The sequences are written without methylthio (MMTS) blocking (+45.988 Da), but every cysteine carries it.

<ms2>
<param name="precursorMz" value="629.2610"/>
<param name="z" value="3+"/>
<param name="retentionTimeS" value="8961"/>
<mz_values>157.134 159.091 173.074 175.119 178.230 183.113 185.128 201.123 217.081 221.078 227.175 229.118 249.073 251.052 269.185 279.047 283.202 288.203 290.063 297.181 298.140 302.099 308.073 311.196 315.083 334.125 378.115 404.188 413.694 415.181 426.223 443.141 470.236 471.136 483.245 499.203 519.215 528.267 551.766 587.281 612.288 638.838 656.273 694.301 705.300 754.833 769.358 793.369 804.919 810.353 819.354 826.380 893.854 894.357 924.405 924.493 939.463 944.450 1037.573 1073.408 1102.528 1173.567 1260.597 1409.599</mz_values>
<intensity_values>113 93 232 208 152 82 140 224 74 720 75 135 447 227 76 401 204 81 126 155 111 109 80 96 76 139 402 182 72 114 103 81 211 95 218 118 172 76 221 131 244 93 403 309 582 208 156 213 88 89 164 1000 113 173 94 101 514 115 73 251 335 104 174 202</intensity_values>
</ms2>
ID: VCEVCSAYLGLHDNDR (0.99)
PTMs: only the fixed ones | Precursor error: -0.8 ppm | Matched intensity: 66% | Precursor neutral mass: 1884.761 Da | Order not shown by the fragments: N14-D15
Fragment matches: y1 175.119; int(EV-CO) 201.123; a2 221.078; int(EV) 229.118; b2 249.073; int(CE-CO) 251.052; int(CE) 279.047; int(CSA-H2O) 290.063; int(CSA) 308.073; b3 378.115; y3 404.188; y7++ 413.694; y8++ 470.236; int(CSAY) 471.136; y4 519.215; y9++ 551.766; y10++ 587.281; y5 656.273; y12++ 705.300; y13++ 754.833; y6 769.358; y14-H2O++ 810.353; y14++ 819.354; y7 826.380; y15++ 893.854; y15++ iso1 894.357; y8 939.463; y9 1102.528; y10 1173.567; y11 1260.597; y12 1409.599

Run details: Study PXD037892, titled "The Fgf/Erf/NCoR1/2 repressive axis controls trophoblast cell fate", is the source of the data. Sample origin: Mus musculus. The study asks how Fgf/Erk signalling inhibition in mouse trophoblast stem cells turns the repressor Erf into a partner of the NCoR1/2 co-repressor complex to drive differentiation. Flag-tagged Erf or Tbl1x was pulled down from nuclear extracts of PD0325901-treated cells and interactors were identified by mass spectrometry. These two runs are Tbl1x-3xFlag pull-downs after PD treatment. Sample details: strain: TSGFP trophoblast stem cell line; material: trophoblast stem cells; genotype: Tbl1x-3xFlag overexpression; treatment: PD0325901; dose: 3 µM; extract: anti-FLAG co-immunoprecipitation of nuclear extract, on-bead digest; method: Orbitrap Fusion Lumos. The proteins were cleaved with trypsin. Fragmentation was done with HCD.